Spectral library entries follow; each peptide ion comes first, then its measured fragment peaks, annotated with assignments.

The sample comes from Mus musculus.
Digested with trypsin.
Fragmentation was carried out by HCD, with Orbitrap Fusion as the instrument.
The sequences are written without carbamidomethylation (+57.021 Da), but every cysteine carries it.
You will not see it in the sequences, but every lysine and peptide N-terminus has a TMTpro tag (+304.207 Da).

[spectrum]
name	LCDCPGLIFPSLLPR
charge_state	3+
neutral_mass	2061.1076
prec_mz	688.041
mz | I | annotation
:--- | :--- | :---
682.426 | 100.00 | y6
173.496 | 89.36 | 
853.389 | 86.47 | b4
829.495 | 82.13 | y7
1007.463 | 62.50 | b6
896.483 | 59.72 | 
942.580 | 54.93 | y8
695.406 | 51.03 | 
582.323 | 38.43 | 
1120.545 | 34.38 | b7
693.359 | 33.15 | b3
451.322 | 28.08 | 
120.081 | 27.66 | F immonium
752.428 | 27.10 | 
839.462 | 26.10 | 
1078.587 | 25.54 | 
418.300 | 25.46 | b1
173.506 | 24.83 | 
173.129 | 23.79 | internal SL-CO
341.717 | 21.97 | y6^2
585.374 | 19.87 | y5
762.381 | 19.85 | 
439.739 | 18.81 | 
201.124 | 18.73 | internal SL
1209.738 | 18.66 | y11
578.331 | 16.93 | b2
155.082 | 16.80 | internal PG
355.696 | 16.26 | 
376.718 | 14.75 | 
411.228 | 13.38 | 
825.392 | 13.27 | a4
1096.597 | 13.27 | 
166.087 | 13.11 | 
1112.681 | 12.55 | y10
1092.549 | 12.51 | a7
298.176 | 12.43 | internal PSL
268.167 | 11.35 | internal PGL
476.957 | 11.15 | 
258.145 | 9.87 | 
525.298 | 9.84 | 
411.259 | 9.78 | internal PSLL
498.343 | 9.63 | y4
240.135 | 9.38 | 
272.172 | 9.28 | y2
305.217 | 9.16 | intact tag
476.998 | 8.75 | 
143.118 | 8.70 | 
530.793 | 8.31 | 
175.120 | 8.23 | y1
289.668 | 7.91 | 
136.076 | 7.78 | 
552.367 | 7.73 | 
667.410 | 7.53 | 
255.146 | 7.14 | y2-NH3
292.548 | 7.04 | 
381.693 | 7.01 | 
276.066 | 6.96 | internal CD
280.167 | 6.93 | internal PSL-H2O
1009.577 | 6.92 | 
214.272 | 6.68 | 
240.171 | 6.63 | 
197.129 | 6.58 | 
327.169 | 6.34 | 
476.896 | 6.31 | 
Confidence in the match: 99%

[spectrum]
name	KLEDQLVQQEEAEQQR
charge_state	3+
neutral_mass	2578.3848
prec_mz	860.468
mz | I | annotation
:--- | :--- | :---
149.563 | 100.00 | 
611.870 | 67.83 | b5^2
548.375 | 52.32 | 
1210.137 | 47.85 | 
547.841 | 45.88 | b4^2
149.572 | 42.54 | 
717.947 | 41.72 | b7^2
149.579 | 41.00 | 
1212.137 | 40.82 | 
451.322 | 39.08 | 
1145.521 | 38.39 | y9
149.548 | 37.11 | 
668.412 | 36.61 | b6^2
173.499 | 35.22 | 
149.555 | 29.65 | 
1244.587 | 28.60 | y10
746.440 | 27.93 | 
774.471 | 25.84 | 
1209.639 | 25.60 | 
827.918 | 24.97 | 
619.412 | 22.04 | 
230.171 | 20.89 | 
305.215 | 20.80 | intact tag
149.541 | 20.63 | 
760.359 | 20.30 | y6
1485.745 | 19.35 | y12
781.977 | 19.08 | b8^2
1562.892 | 18.90 | 
1211.639 | 18.55 | 
1017.456 | 18.52 | y8
149.586 | 17.71 | 
973.604 | 17.26 | 
1174.113 | 16.87 | 
233.180 | 16.35 | 
175.120 | 16.03 | y1
1026.995 | 14.97 | 
1559.897 | 14.81 | 
854.793 | 14.76 | precursor-NH3^3
1214.741 | 14.34 | 
369.263 | 13.97 | b1^2
1357.691 | 13.82 | 
654.409 | 13.78 | 
149.527 | 13.52 | 
490.327 | 13.50 | b3^2
1201.129 | 13.40 | 
747.434 | 13.20 | 
149.671 | 12.74 | 
1564.917 | 12.74 | 
1107.700 | 12.66 | 
321.811 | 12.46 | 
789.480 | 12.39 | 
227.104 | 12.33 | 
777.670 | 11.99 | 
149.593 | 11.96 | 
149.534 | 11.92 | 
1214.912 | 11.80 | 
376.251 | 11.69 | 
1092.208 | 11.53 | 
1571.825 | 11.53 | 
706.441 | 11.46 | 
1043.613 | 11.38 | 
199.108 | 11.24 | 
708.868 | 11.20 | 
355.266 | 11.19 | 
Confidence in the match: 99%

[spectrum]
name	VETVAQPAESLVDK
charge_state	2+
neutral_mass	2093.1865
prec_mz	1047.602
mz | I | annotation
:--- | :--- | :---
149.567 | 100.00 | 
451.322 | 80.05 | y1
932.540 | 79.92 | b6
1162.663 | 72.03 | y8
149.557 | 70.01 | 
733.445 | 68.75 | b4
404.285 | 68.37 | b1
804.483 | 63.67 | b5
149.577 | 54.86 | 
634.374 | 44.26 | b3
149.547 | 41.98 | 
533.327 | 41.00 | b2
665.417 | 37.44 | y3
230.171 | 35.73 | 
149.587 | 35.13 | 
305.216 | 33.65 | intact tag
566.350 | 26.56 | y2
173.500 | 25.80 | 
149.538 | 25.11 | 
705.449 | 21.83 | a4
376.289 | 21.72 | a1
1587.366 | 20.63 | 
175.120 | 20.33 | 
1843.122 | 17.98 | 
1813.890 | 17.71 | 
149.605 | 17.44 | 
865.538 | 17.05 | y5
149.596 | 16.78 | 
149.520 | 16.38 | 
1925.796 | 16.10 | 
1587.147 | 15.56 | 
994.581 | 15.30 | y6
1039.098 | 14.78 | precursor-NH3^2
149.529 | 14.43 | 
799.697 | 14.35 | 
344.229 | 13.81 | 
777.612 | 13.78 | 
997.530 | 13.75 | 
979.268 | 13.27 | 
404.196 | 12.89 | 
149.615 | 12.71 | 
281.087 | 12.67 | 
149.623 | 12.54 | 
225.331 | 12.44 | 
192.541 | 10.53 | 
140.641 | 9.82 | 
138.224 | 9.53 | 
141.334 | 9.34 | 
103.114 | 8.43 | 
111.339 | 8.16 | 
110.071 | 7.47 | 
103.771 | 7.36 | 
109.405 | 7.14 | 
105.150 | 6.89 | 
106.918 | 6.43 | 
101.315 | 6.34 | 
Confidence in the match: 99%